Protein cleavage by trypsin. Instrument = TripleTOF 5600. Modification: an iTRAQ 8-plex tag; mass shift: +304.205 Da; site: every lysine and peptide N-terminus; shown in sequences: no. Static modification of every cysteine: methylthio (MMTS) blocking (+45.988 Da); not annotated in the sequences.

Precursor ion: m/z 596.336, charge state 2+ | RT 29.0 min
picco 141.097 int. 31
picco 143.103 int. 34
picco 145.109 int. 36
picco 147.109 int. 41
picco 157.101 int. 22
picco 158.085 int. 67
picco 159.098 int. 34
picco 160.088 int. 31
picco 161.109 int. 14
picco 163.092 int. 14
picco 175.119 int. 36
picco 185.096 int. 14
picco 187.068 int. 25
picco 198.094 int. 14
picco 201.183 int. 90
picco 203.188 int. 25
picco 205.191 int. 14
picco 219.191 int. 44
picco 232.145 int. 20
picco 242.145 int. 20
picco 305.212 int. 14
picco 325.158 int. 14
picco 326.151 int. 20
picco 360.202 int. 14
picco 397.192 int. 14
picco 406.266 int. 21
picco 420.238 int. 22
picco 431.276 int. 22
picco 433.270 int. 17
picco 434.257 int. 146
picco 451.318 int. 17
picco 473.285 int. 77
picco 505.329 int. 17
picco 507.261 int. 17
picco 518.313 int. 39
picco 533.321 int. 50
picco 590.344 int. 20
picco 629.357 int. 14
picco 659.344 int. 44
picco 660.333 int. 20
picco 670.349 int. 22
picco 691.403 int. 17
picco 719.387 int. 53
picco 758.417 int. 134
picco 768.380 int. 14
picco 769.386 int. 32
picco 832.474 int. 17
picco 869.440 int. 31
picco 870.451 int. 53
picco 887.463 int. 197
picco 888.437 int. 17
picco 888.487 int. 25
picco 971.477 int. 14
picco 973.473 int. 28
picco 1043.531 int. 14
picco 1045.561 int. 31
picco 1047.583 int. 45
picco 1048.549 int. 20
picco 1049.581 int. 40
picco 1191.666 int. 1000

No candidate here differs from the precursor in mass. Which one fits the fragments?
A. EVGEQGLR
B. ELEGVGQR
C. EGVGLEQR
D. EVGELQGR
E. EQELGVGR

D

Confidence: near certain, 99%
Fragment matches: y1 at 175.119, y2 at 232.145, intact tag at 305.212, y3 at 360.202, a1 at 406.266, b1 at 434.257, y4 at 473.285, a2 at 505.329, b2 at 533.321, b3 at 590.344, y6 at 659.344, b4 at 719.387, y7 at 758.417, b5 at 832.474, precursor at 1191.666